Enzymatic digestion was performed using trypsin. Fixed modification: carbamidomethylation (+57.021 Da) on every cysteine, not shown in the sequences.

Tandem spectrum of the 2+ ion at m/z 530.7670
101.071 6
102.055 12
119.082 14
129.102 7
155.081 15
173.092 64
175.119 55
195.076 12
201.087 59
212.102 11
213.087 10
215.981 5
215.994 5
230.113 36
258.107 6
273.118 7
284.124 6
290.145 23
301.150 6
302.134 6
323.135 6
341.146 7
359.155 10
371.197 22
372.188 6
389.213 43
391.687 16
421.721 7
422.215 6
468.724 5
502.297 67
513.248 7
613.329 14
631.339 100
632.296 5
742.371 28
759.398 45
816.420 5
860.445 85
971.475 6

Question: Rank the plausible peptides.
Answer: AETQEIVDR (very high)

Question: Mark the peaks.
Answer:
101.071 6 immonium Q
102.055 12 immonium E
119.082 14 unknown
129.102 7 unknown
155.081 15 unknown
173.092 64 a2
175.119 55 y1
195.076 12 unknown
201.087 59 b2
212.102 11 int TQ-H2O
213.087 10 unknown
215.981 5 unknown
215.994 5 unknown
230.113 36 int TQ
258.107 6 int QE
273.118 7 y2-NH3
284.124 6 b3-H2O
290.145 23 y2
301.150 6 unknown
302.134 6 b3
323.135 6 unknown
341.146 7 int ETQ-H2O
359.155 10 int ETQ
371.197 22 unknown
372.188 6 y3-NH3
389.213 43 y3
391.687 16 unknown
421.721 7 y7-H2O^2
422.215 6 y7-NH3^2
468.724 5 unknown
502.297 67 y4
513.248 7 unknown
613.329 14 y5-H2O
631.339 100 y5
632.296 5 unknown
742.371 28 y6-NH3
759.398 45 y6
816.420 5 unknown
860.445 85 y7
971.475 6 y8-H2O